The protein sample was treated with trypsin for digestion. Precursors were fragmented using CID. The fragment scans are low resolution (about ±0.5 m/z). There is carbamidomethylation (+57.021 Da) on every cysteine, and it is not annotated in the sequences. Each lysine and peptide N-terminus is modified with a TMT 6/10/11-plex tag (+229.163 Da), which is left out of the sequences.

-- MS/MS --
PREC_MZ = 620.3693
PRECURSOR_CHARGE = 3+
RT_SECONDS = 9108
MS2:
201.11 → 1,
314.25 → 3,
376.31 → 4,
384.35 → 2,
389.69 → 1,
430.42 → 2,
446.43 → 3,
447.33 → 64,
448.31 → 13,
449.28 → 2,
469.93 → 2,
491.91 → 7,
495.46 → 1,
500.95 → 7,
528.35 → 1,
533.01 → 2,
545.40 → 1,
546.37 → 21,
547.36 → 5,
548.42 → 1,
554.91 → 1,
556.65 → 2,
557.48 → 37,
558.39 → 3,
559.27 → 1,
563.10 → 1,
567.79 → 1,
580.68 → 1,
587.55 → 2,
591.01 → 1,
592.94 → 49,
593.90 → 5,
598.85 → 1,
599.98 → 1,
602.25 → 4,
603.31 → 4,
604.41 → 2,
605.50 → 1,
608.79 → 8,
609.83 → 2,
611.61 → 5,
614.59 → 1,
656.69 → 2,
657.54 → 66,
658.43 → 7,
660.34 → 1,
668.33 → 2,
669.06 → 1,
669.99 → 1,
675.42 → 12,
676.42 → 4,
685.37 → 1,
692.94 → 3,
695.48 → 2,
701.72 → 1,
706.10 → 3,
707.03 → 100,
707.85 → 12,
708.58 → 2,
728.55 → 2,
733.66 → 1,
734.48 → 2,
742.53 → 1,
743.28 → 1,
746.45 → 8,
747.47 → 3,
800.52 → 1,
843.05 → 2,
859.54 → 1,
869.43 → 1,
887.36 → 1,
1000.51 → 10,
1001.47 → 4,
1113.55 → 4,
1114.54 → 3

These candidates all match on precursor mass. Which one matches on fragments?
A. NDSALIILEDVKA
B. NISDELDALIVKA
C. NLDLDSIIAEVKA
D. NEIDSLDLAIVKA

C, namely NLDLDSIIAEVKA. Compare the matched b and y ions: 4 for A, 4 for B, 13 for C and 3 for D.

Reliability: 99%
Peak identities: b11++ = 707.03, b10++ = 657.54, y2+ = 447.33, b9++ = 592.94, b8++ = 557.48, y3+ = 546.37, y2+ M+1 = 448.31, y4+ = 675.42, b7+ = 1000.51, y5+ = 746.45, b7-H2O++ = 491.91, b7++ = 500.95, y3+ M+1 = 547.36, b7+ M+1 = 1001.47, b8+ = 1113.55, y4+ M+1 = 676.42, y11-H2O++ = 692.94, y5+ M+1 = 747.47, b8+ M+1 = 1114.54